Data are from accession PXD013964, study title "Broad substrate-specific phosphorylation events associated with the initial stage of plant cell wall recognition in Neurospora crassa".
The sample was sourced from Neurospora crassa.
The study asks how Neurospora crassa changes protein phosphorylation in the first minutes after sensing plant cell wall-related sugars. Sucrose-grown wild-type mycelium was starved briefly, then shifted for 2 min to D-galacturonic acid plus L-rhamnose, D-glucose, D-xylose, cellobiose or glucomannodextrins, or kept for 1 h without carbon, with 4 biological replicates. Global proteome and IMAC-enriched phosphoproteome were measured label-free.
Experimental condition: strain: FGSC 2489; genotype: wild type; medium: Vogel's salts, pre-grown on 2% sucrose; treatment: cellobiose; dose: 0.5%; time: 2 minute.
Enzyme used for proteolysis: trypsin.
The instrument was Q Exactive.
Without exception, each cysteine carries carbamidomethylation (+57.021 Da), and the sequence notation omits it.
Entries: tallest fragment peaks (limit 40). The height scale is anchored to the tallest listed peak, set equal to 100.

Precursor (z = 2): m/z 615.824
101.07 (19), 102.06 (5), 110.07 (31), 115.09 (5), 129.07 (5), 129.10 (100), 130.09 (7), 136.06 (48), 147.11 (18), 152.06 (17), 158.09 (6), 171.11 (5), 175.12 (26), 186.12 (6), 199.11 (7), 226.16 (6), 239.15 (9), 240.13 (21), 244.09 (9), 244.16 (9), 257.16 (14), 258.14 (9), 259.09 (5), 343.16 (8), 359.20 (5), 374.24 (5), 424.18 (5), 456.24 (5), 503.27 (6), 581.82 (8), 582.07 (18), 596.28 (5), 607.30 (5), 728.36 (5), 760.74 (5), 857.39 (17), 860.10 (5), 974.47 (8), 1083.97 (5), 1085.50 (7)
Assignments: 147.11 (y1), 374.24 (y3), 503.27 (y4), 974.47 (y9), 257.16 (b2), 728.36 (b7), 857.39 (b8), 129.10 (y1-H2O), 130.09 (y1-NH3), 258.14 (y2-NH3), 1085.50 (y10-NH3), 239.15 (b2-H2O), 240.13 (b2-NH3), 607.30 (p-NH3++), 244.09 (DGA internal), 343.16 (DGAV internal), 101.07 (immonium Q), 102.06 (immonium E)
Peptide call: KQDGAVEEVQK [0.90]
Theoretical neutral mass: 1229.6252 Da | Intensity explained: 53% | Bond coverage: 4 of 10 | Protein match: precorrin-2 dehydrogenase (NCU07585, Q7SBH1) | Organism: Neurospora crassa | Observed mass: 1229.633 Da | Order not shown by the fragments: K1-Q2, D3-E7, V9-Q10